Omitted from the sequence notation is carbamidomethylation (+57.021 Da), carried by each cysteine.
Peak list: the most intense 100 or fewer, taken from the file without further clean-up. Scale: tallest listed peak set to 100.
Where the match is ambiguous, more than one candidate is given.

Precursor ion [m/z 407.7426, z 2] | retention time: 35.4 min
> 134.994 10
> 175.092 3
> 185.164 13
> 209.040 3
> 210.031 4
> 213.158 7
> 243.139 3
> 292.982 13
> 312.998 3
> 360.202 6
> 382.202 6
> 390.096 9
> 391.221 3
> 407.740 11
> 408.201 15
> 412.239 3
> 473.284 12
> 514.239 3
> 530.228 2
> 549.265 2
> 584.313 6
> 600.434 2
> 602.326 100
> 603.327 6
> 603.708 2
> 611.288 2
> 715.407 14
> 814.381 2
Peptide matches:
1) VIEINAR (confident, 99%)
Modifications: none
Monoisotopic mass: 813.4709 Da
Error: -0.3 ppm
Matched intensity: 67%
Bonds covered: 4 of 6
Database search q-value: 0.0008
Assignments:
185.164: a2
213.158: b2
360.202: y3
407.740: prec(2+)
473.284: y4
584.313: y5-18
602.326: y5
603.327: y5 isotope
715.407: y6

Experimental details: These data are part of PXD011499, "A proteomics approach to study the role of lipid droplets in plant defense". The biological material was derived from Arabidopsis thaliana. Conditions of this sample: material: leaf lipid droplets. Proteins were subjected to digestion with trypsin. Instrument for these spectra: TripleTOF 5600.